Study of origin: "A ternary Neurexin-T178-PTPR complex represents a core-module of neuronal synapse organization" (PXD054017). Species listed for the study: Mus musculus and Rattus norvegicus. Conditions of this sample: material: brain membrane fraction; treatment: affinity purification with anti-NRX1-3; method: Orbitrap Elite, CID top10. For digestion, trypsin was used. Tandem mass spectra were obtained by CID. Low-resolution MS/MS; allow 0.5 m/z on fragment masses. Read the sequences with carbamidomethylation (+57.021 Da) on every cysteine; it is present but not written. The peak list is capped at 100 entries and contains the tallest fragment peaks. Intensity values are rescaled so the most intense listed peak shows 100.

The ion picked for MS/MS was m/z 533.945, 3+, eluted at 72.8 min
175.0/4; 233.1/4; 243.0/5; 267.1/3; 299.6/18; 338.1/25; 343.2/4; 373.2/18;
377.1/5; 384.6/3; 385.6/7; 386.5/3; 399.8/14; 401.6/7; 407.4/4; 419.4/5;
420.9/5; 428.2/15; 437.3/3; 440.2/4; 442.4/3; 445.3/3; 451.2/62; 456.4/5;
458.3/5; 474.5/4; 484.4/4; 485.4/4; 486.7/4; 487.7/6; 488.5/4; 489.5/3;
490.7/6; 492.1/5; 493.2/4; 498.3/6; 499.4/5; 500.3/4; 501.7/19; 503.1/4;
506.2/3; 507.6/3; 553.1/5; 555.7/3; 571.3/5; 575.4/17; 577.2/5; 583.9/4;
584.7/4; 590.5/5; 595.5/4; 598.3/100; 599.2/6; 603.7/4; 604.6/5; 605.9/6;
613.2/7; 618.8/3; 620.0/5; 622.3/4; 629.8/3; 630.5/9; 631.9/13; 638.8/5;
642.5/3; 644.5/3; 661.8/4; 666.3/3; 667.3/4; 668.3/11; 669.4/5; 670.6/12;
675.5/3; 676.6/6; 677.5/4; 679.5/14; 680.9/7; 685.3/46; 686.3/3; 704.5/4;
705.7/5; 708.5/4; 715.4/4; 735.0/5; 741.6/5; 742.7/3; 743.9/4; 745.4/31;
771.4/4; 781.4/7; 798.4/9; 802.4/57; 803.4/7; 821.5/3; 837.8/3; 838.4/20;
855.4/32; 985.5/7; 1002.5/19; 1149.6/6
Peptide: IENVDNLGFFIYR
Match probability: 99%
Formula: C75H110N18O21
Protein match: Integral membrane protein 2B (Itm2b, O89051)
Organism: Mus musculus
Neutral mass: 1598.813 Da
Residues the ladder does not order: V4-D5
Ion assignments: y4+ (598.3) | y3+ (451.2) | y6+ (802.4) | b6+ (685.3) | b8+ (855.4) | y5+ (745.4) | y2+ (338.1) | b9++ (501.7) | b9+ (1002.5) | y5++ (373.2) | y4++ (299.6) | b10++ (575.4) | b8++ or a4+ (428.2) | y11++ (679.5) | b7++ (399.8) | b11++ (631.9) | y11-H2O++ (670.6) | b7+ (798.4) | y6+ iso1 (803.4) | b10+ (1149.6) | y4+ iso1 (599.2) | b2+ (243.0) | b5+ (571.3) | y12++ (743.9) | y10++ (622.3) | y1+ (175.0) | b6+ iso1 (686.3)